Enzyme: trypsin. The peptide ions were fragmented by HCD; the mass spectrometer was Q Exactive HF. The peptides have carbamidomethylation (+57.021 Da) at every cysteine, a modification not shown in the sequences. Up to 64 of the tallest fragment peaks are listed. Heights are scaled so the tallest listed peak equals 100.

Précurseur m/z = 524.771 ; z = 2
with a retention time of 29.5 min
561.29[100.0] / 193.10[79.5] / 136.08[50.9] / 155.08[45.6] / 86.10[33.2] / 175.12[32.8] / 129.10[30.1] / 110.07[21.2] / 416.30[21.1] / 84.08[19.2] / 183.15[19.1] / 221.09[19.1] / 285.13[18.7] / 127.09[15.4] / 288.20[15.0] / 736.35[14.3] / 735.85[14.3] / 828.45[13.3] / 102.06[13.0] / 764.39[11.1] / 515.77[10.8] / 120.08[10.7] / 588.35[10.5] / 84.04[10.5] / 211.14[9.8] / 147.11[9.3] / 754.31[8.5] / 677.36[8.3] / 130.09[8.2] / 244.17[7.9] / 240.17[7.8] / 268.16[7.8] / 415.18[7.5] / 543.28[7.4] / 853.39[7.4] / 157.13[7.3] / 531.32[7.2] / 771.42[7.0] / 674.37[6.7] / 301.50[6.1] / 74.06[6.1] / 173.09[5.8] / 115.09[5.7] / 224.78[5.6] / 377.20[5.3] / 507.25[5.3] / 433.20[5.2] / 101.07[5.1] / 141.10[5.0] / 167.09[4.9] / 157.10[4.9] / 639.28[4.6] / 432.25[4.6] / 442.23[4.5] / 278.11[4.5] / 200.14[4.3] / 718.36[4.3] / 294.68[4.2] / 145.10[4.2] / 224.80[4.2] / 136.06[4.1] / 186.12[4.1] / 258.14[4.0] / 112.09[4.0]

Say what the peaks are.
{"y1 +K": 147.11, "y3 +TE": 377.20, "y5 +PS": 561.29, "y6 +I": 674.37, "y7 +P": 771.42, "y8 +G": 828.45, "b2 +GY": 221.09, "b3 +G": 278.11, "y1-H2O": 129.10, "y1-NH3": 130.09, "y2-H2O": 258.14, "y5-H2O": 543.28, "a2": 193.10, "p-H2O 2+": 515.77, "int GP-CO": 127.09, "int GP": 155.08, "int PI-CO": 183.15, "int PI": 211.14, "int GPI": 268.16, "int PSTE": 415.18, "imm. T": 74.06, "imm. E-H2O": 84.04, "imm. K-NH3": 84.08, "imm. L/I": 86.10, "imm. E": 102.06, "imm. Y": 136.08}

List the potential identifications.
1. GYGPIPSTEK	99%

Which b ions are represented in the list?
b2 and b3.

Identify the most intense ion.
What appears at m/z 561.29 is y5, namely the last 5 residues (PSTEK), charge 1+.

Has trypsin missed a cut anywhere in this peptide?
No missed cleavages.